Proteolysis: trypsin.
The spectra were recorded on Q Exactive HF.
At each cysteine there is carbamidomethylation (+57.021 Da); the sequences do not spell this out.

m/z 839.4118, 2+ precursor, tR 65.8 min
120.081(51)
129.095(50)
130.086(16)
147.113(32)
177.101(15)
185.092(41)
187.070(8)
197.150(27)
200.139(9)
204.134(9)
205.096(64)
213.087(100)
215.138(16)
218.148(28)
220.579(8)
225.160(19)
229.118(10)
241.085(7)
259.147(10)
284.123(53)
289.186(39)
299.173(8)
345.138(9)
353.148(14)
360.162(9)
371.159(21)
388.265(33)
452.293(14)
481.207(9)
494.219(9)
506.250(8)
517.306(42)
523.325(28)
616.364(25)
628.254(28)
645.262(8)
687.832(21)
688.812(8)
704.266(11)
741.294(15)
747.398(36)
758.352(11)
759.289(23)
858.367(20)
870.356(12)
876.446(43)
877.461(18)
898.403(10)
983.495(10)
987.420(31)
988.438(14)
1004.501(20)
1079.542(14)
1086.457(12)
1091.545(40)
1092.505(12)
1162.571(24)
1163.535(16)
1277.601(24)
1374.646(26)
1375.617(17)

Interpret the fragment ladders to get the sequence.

The precursor at m/z 839.4118, charge 2+, has a neutral mass of 1676.809 Da.

Take water plus a proton (19.018) as the start and read the y series from the C-terminus:
y1 147.113: +128.095 = K
y2 218.148: +71.035 = A
y3 289.186: +71.038 = A
y5 517.306: +228.120 = perhaps D + L/I, or E + V (order unknown)
y6 616.364: +99.058 = V
y7 747.398: +131.034 = M
y8 876.446: +129.048 = E
y9 1004.501: +128.055 = Q
y10 1091.545: +87.044 = S
y11 1162.571: +71.026 = A
y12 1277.601: +115.030 = D
y13 1374.646: +97.045 = P
Beyond the last y ion, up to the whole peptide (MH+): 303.17 = perhaps F + R (order unknown)

Partial sequence: [303.17 Da]PDASQEMV[228.120 Da]AAK.

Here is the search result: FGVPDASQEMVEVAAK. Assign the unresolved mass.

Gap 303.17 -> FGV (303.158)
Gap 228.120 -> EV (228.111)
The whole peptide comes to 1676.808 Da, against 1676.809 measured.

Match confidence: confident
Matched peaks: {"immonium F": 120.081, "y1-NH3": 130.086, "y1": 147.113, "a2": 177.101, "y2-H2O": 200.139, "b2": 205.096, "y2": 218.148, "int(PDA)": 284.123, "y3": 289.186, "int(SQE)": 345.138, "y5": 517.306, "y6": 616.364, "int(PDASQE)": 628.254, "y13++": 687.832, "y7": 747.398, "y8": 876.446, "y9": 1004.501, "y10": 1091.545, "y11": 1162.571, "y12": 1277.601, "y13": 1374.646}